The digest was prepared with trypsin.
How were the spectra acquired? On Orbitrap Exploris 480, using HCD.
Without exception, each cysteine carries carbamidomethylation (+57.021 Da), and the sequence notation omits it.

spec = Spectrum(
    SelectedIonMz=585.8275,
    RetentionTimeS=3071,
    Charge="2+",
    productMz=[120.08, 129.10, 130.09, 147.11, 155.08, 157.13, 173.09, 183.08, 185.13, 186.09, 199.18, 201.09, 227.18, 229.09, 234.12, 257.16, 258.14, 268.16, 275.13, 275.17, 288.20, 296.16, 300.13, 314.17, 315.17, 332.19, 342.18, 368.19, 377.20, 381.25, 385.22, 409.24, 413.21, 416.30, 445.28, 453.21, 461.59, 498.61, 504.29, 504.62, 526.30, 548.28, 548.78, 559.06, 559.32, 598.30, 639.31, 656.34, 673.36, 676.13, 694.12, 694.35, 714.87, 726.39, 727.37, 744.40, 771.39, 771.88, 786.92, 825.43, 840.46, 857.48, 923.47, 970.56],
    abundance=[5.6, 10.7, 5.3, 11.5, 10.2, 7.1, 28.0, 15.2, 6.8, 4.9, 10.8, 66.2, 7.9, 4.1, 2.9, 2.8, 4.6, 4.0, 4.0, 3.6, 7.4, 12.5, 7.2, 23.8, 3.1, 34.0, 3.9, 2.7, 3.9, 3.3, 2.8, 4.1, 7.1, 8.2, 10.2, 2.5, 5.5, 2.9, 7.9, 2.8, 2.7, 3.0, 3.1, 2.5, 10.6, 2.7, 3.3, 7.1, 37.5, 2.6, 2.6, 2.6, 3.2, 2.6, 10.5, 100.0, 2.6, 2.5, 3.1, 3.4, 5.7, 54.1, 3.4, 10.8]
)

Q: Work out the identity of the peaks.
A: y1-H2O at 129.10, y1-NH3 at 130.09, y1 at 147.11, AL-CO internal at 157.13, a2 at 173.09, b2-H2O at 183.08, AL internal at 185.13, AN internal at 186.09, LL-CO internal at 199.18, b2 at 201.09, LL internal at 227.18, NN internal at 229.09, y2-H2O at 257.16, y2-NH3 at 258.14, y2 at 275.17, b3-H2O at 296.16, ANN internal at 300.13, b3 at 314.17, y3-NH3 at 315.17, y3 at 332.19, NNI internal at 342.18, b4-H2O at 409.24, LANN internal at 413.21, y4 at 445.28, y5 at 559.32, y6-NH3 at 656.34, y6 at 673.36, y7-NH3 at 727.37, y7 at 744.40, y8-NH3 at 840.46, y8 at 857.48, y9 at 970.56

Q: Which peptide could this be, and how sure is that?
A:
1. EALLANNIGQK, probability 0.99

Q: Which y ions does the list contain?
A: y1, y2, y3, y4, y5, y6, y7, y8 and y9.

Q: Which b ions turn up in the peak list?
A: b2 and b3.

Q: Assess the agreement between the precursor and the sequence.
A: Calculated m/z 585.8275 implies an error of 0.0 ppm.